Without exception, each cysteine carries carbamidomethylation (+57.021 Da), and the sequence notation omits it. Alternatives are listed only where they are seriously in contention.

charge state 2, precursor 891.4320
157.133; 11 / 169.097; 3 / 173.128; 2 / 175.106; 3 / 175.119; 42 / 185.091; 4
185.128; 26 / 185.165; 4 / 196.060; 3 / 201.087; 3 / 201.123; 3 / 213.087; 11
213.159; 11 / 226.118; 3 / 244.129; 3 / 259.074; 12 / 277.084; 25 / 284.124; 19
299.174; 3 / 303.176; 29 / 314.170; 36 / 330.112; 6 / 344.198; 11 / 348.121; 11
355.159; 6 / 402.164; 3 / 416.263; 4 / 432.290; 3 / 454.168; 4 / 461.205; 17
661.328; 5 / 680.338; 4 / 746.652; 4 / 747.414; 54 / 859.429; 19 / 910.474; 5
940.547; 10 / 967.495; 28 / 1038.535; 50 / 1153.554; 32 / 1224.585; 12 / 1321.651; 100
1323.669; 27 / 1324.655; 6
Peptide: LAEM(ox)PADAGYPAYLGAR
Reliability: secure
Molecular formula: C79H120N20O25S; Theoretical neutral mass: 1780.8454 Da; Error: +2.3 ppm; Matched intensity: 82%; Precursor neutral mass: 1780.849 Da
Labelled peaks: [(157.133, "a2"), (169.097, "int(PA)"), (175.119, "y1"), (185.128, "b2"), (201.087, "int(AE)"), (259.074, "int(EM(ox)-H2O)"), (277.084, "int(EM(ox))"), (284.124, "int(PAD)"), (303.176, "y3"), (314.170, "b3"), (330.112, "int(AEM(ox)-H2O)"), (348.121, "int(AEM(ox))"), (355.159, "int(PADA)"), (416.263, "y4"), (461.205, "b4"), (661.328, "y13++"), (747.414, "y7"), (859.429, "parent-CH4SO++"), (910.474, "y8"), (967.495, "y9"), (1038.535, "y10"), (1153.554, "y11"), (1224.585, "y12"), (1321.651, "y13")]

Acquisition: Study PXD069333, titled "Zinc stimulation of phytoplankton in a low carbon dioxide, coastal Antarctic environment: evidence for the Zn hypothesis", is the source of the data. Proteolysis: trypsin. Instrument | Orbitrap Fusion.